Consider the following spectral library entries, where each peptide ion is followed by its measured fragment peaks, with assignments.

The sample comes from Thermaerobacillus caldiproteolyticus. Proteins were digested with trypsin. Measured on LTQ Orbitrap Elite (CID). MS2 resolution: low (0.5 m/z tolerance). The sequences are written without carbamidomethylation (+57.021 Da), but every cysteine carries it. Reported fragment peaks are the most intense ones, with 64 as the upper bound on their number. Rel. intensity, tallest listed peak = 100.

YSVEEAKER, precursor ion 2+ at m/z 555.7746
169.3	5	?
175.2	2	y1
178.0	2	?
187.2	1	?
216.2	2	?
217.1	9	?
223.2	4	a2
229.1	2	?
233.1	5	b2-H2O
234.1	4	?
245.1	8	?
246.1	1	?
251.1	4	b2
304.2	5	y2
316.4	2	?
332.2	6	b3-H2O
346.2	2	?
372.2	3	?
381.3	3	y6^2
421.8	1	?
424.3	3	?
430.9	20	y7^2
432.2	5	y3
433.3	9	?
451.2	1	?
461.1	1	?
465.5	2	?
474.4	20	y8^2
479.4	6	b4
498.6	3	?
503.3	13	y4
504.4	3	y4 M+1
521.2	2	?
537.4	3	?
538.3	3	?
545.6	1	?
546.5	100	precursor-H2O^2
590.3	2	?
614.3	2	?
632.4	21	y5
633.3	6	y5 M+1
650.2	1	?
679.2	1	?
707.3	2	?
708.3	2	?
743.4	2	?
744.3	2	?
761.4	30	y6
762.4	9	y6 M+1
764.3	8	?
765.4	3	?
858.4	2	?
859.4	2	?
860.4	13	y7
861.4	6	y7 M+1
865.4	42	?
866.4	18	?
867.3	5	?
876.3	4	?
918.4	1	?
936.5	2	b8
937.6	1	b8 M+1
947.5	3	y8
948.6	1	y8 M+1
Assignment confidence: firm

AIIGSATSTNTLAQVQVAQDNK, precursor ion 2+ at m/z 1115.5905
504.3	13	y4
575.2	45	y5
576.1	11	y5 M+1
596.4	9	b7-H2O
674.3	26	y6
675.3	11	y6 M+1
683.8	8	?
784.5	15	b9-H2O
785.4	22	y7-NH3 or b9-NH3
802.3	51	y7
803.5	12	y7 M+1
901.4	51	y8
902.5	15	y8 M+1
967.2	11	y19^2
999.4	10	b11-H2O
1012.7	8	?
1015.3	7	?
1017.4	14	b11
1024.0	11	y20^2
1029.5	39	y9
1030.6	12	y9 M+1
1077.7	8	?
1089.1	14	?
1095.7	8	?
1097.6	32	?
1098.7	24	?
1100.5	100	y10
1101.5	36	y10 M+1
1183.7	9	?
1184.6	10	b13-NH3
1201.7	8	b13
1213.6	16	y11
1240.5	11	?
1241.7	28	?
1242.9	8	?
1294.8	8	?
1311.6	8	b14-H2O
1314.6	17	y12
1315.9	9	?
1329.7	21	b14
1330.7	10	b14 M+1
1410.7	20	b15-H2O or y13-H2O
1411.8	21	b15-NH3
1428.8	54	y13
1429.8	28	y13 M+1
1512.7	9	y14-NH3
1529.8	14	y14
1530.7	10	y14 M+1
1556.8	18	b16
1557.9	10	b16 M+1
1616.8	26	y15
1617.8	19	y15 M+1
1621.1	8	?
1637.9	15	b17-H2O
1639.0	10	b17-H2O M+1
1655.9	29	b17
1656.8	24	b17 M+1
1700.9	8	y16-NH3
1717.8	23	y16
1718.8	11	y16 M+1
1726.9	12	b18
1727.9	9	b18 M+1
1854.9	8	b19
1856.1	9	b19 M+1
Assignment confidence: firm